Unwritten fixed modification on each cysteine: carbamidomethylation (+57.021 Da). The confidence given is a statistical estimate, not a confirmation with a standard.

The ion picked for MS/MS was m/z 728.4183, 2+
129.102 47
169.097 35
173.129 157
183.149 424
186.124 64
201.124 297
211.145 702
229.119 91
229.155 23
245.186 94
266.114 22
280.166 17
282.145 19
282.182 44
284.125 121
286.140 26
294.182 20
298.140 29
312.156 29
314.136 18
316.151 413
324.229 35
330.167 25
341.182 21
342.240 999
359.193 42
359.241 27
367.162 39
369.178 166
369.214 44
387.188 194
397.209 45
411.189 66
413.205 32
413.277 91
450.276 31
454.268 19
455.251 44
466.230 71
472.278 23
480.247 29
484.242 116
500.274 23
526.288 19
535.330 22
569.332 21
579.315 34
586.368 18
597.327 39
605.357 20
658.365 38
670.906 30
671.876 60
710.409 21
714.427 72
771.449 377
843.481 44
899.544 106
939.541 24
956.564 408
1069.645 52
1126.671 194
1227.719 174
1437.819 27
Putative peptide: DLTGLGKGGANIARL [0.99]
Mods: none
Calculated mass: 1454.8205 Da
Cleavages seen: 10 of 14
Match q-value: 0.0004
Protein match: V-type proton ATPase subunit D (vha-14, P34462)
Species: Caenorhabditis elegans
Observed mass: 1454.822 Da
Order taken from the database: G9-A10, N11-I12, A13-L15
Assigned peaks:
956.564  y_10
771.449  y_8
201.124  a_2
387.188  b_4
1126.671  y_12
1227.719  y_13
369.178  b_4-H2O
484.242  b_11-NH3++
899.544  y_9
229.119  b_2
714.427  y_7
1069.645  y_11
359.193  a_4
450.276  y_9++
670.906  y_14++
312.156  b_3-H2O
359.241  y_3
330.167  b_3
939.541  y_10-NH3
472.278  a_5
500.274  b_5
535.330  y_11++
605.357  y_13-H2O++
586.368  y_5

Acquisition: Organism: Caenorhabditis elegans. Recorded for this sample: strain: syp-4::ha(ie29); gfp::cosa-1(meIs8); genotype: HA-tagged SYP-4, GFP-tagged COSA-1; material: meiotic nuclei from germline; time: young adult (48 hours after L1); medium: peptone-enriched nematode growth medium with E. coli OP50; treatment: bait: anti-HA antibody (SYP-4::HA); extract: anti-HA immunoprecipitation, in-gel digestion. Digestion enzyme: chymotrypsin.